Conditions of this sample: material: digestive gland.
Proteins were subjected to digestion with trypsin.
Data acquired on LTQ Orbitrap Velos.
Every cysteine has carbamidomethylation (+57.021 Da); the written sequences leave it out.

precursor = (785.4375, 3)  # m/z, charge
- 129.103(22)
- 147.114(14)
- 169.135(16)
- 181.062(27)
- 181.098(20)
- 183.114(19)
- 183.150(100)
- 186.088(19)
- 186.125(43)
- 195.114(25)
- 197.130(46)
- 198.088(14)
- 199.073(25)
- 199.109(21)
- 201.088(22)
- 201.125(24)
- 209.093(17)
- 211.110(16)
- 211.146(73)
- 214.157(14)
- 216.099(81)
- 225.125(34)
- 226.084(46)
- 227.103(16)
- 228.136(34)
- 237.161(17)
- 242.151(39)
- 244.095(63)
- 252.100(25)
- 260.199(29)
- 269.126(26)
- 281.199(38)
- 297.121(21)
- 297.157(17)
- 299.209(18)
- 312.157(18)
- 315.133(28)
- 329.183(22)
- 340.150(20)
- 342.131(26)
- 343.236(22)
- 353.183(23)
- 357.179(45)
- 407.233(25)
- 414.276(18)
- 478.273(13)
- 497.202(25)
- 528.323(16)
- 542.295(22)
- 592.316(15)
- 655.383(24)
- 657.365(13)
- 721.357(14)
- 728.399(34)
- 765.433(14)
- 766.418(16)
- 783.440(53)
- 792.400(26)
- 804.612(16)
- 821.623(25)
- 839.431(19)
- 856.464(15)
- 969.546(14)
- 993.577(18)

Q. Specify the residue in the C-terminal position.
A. Residue: lysine (K).

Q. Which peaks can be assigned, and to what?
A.
mz,ion
147.114,y(1)
260.199,y(2)
407.233,y(3)
478.273,y(4)
592.316,y(5)
721.357,y(6)
792.400,y(7)
186.125,b(2)
299.209,b(3)
542.295,b(5)
655.383,b(6)
783.440,b(7)
993.577,b(9)
129.103,y(1)-H2O
343.236,y(3)-CH4SO
414.276,y(4)-CH4SO
657.365,y(6)-CH4SO
728.399,y(7)-CH4SO
969.546,y(9)-CH4SO
281.199,b(3)-H2O
765.433,b(7)-H2O
766.418,b(7)-NH3
297.121,internal-AEN-H2O
315.133,internal-AEN
329.183,internal-ISQ
357.179,internal-LNE

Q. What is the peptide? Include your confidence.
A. GKLNELQPLISQLQAENAM(+15.99)LK [99%]

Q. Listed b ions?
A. b2, b3, b5, b6, b7 and b9.

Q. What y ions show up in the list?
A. y1, y2, y3, y4, y5, y6 and y7.